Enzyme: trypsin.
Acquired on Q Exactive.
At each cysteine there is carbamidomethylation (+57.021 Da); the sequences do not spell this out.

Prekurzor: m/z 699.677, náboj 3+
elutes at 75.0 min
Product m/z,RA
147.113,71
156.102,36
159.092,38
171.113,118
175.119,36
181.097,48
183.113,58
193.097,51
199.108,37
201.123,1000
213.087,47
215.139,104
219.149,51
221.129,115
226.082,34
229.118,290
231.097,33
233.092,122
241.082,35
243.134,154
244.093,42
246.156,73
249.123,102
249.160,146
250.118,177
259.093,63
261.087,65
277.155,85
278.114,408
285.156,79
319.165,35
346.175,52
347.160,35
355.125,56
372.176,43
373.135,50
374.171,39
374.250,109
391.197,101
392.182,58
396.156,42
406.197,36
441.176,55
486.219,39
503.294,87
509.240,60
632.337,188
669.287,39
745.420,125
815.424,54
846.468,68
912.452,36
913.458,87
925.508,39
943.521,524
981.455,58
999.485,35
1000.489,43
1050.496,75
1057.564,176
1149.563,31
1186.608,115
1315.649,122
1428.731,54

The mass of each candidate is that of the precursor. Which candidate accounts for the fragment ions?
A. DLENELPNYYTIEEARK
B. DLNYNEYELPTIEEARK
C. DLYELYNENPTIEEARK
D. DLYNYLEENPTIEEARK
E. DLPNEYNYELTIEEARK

Final answer: D, DLYNYLEENPTIEEARK.

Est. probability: 0.99
Assigned peaks: a2 = 201.12 | y8 = 943.52 | internal YN = 278.11 | b2 = 229.12 | y5 = 632.34 | internal YN-CO = 250.12 | y9 = 1057.56 | internal LE = 243.13 | internal LY-CO = 249.16 | y6 = 745.42 | y11 = 1315.65 | internal PT-CO = 171.11 | y10 = 1186.61 | y3 = 374.25 | internal TI = 215.14 | internal LYN = 391.20 | y4 = 503.29 | internal LY = 277.16 | y1 = 147.11 | y7 = 846.47 | internal EE = 259.09 | b3 = 392.18 | internal EEN-H2O = 355.13 | internal YNY = 441.18 | y12 = 1428.73 | internal EEN = 373.14 | internal PT-H2O = 181.10 | internal LEE = 372.18 | internal EN = 244.09 | b3-H2O = 374.17 | y8-H2O = 925.51 | b5 = 669.29 | internal LEEN = 486.22 | internal PT = 199.11 | internal YLE = 406.20 | internal EE-H2O = 241.08 | internal EN-H2O = 226.08 | internal EE-CO = 231.10